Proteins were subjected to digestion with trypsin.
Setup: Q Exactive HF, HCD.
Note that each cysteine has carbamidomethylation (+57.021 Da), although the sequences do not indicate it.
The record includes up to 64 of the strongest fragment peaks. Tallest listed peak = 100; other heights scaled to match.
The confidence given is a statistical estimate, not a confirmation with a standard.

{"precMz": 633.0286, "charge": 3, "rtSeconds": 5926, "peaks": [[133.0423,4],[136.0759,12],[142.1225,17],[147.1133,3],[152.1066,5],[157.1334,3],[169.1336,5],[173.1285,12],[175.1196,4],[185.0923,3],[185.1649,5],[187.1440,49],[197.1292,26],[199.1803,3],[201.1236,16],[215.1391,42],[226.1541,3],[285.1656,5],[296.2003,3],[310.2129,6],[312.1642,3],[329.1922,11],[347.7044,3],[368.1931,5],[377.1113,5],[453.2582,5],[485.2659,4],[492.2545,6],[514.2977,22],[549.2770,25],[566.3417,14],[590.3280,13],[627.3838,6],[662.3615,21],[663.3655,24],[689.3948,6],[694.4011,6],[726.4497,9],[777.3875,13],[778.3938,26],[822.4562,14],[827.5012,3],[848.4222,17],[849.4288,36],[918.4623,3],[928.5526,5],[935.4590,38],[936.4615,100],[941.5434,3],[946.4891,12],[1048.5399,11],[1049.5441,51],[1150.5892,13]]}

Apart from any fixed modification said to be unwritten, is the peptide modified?
None to report.

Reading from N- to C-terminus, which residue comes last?
K = lysine.

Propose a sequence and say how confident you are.
RQPALQQFTTVLPAQAK (0.99)

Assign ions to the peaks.
y1	147.11
y2-NH3	201.12
b2	285.17
b6(2+)	347.70
b4	453.26
b8(2+)	485.27
y5	514.30
b5	566.34
y6	627.38
b6	694.40
y7	726.45
b7	822.46
y8	827.50
y9	928.55
Apparently also in the isolation window: LTISADLGYGPR [z=2] - y1 175.12, b2 215.14, y3 329.19, y4 492.25, y5 549.28, y6 662.36, y7 777.39, y8 848.42, y9 935.46, y10 1048.54